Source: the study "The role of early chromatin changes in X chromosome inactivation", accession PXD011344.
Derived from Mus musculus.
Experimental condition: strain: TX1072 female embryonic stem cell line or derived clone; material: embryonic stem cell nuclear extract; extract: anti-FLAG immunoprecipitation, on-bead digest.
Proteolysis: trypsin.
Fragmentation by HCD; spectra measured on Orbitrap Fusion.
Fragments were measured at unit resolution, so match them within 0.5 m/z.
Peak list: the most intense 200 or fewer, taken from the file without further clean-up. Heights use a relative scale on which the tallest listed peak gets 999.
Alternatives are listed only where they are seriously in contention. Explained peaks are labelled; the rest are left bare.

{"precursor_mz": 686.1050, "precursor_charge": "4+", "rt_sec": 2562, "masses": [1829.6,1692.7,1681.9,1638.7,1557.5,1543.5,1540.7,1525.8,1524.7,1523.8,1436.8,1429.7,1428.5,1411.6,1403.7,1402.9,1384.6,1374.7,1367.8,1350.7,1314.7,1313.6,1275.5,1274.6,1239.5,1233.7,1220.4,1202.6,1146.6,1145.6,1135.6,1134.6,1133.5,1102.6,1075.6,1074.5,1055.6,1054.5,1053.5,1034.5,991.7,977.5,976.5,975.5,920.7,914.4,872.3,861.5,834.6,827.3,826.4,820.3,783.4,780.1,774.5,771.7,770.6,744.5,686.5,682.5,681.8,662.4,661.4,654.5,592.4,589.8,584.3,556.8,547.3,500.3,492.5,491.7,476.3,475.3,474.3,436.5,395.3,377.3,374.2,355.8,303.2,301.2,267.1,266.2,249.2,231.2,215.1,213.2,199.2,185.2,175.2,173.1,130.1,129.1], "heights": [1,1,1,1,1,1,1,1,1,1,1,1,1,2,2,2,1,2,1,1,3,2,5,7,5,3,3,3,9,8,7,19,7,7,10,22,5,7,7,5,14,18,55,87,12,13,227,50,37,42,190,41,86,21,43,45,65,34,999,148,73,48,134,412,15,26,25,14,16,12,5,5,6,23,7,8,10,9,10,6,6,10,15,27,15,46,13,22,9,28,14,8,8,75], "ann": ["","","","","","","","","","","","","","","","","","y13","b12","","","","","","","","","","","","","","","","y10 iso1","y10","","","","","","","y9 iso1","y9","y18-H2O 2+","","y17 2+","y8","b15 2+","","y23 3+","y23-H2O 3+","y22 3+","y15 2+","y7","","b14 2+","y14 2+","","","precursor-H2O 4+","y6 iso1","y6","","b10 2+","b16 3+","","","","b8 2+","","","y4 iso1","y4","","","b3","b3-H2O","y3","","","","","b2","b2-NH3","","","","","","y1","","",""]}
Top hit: KHEGFERDLAALGDKVNSLGETAQR 99%
PTMs: none
Molecular formula: C116H189N37O40
Calculated monoisotopic mass: 2740.3893 Da
Matched intensity: 40%
Cleavages seen: 15 of 24
Observed mass: 2740.391 Da